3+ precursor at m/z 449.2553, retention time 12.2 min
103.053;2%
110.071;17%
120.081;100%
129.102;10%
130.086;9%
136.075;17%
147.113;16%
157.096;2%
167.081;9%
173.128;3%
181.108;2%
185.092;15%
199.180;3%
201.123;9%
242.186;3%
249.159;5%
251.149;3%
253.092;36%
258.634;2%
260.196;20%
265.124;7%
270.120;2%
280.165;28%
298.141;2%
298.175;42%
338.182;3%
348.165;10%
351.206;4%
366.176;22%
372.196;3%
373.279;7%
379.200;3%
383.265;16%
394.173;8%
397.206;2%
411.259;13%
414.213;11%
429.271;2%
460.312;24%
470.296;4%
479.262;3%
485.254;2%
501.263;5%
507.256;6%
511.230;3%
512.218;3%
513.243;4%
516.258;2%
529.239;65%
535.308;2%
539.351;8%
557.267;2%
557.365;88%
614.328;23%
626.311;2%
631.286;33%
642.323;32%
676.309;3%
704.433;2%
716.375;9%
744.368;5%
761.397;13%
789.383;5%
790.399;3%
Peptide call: YIHDLFPSLIK [99%]
Modifications: none
Calculated monoisotopic mass: 1344.7442 Da
Matched intensity: 80%
Bonds covered: 9 of 10
Neutral mass: 1344.744 Da
Peaks accounted for: 120.08 [imm F] | 557.37 [y5] | 529.24 [b4] | 298.18 [internal-PSL] | 253.09 [internal-HD] | 642.32 [b5] | 280.17 [internal-PSL-H2O] | 460.31 [y4] | 614.33 [a5] | 366.18 [internal-IHD] | 260.20 [y2] | 136.08 [imm Y] | 110.07 [imm H] | 147.11 [y1] | 185.09 [internal-PS] | 411.26 [internal-PSLI] | 414.21 [b3] | 129.10 [y1-H2O] | 201.12 [internal-SL] | 167.08 [internal-PS-H2O] | 130.09 [y1-NH3] | 539.35 [y5-H2O] | 265.12 [b4^2+] | 373.28 [y3] | 249.16 [a2] | 513.24 [internal-HDLF] | 251.15 [internal-IH] | 173.13 [internal-SL-CO] | 479.26 [internal-IHDL] | 511.23 [b4-H2O] | 242.19 [y2-H2O] | 157.10 [internal-PS-CO] | 535.31 [y9^2+] | 704.43 [y6]

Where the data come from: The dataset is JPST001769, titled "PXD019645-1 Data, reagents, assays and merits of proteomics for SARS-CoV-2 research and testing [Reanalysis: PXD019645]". Cleaved with trypsin. These spectra were measured on Orbitrap Fusion Lumos.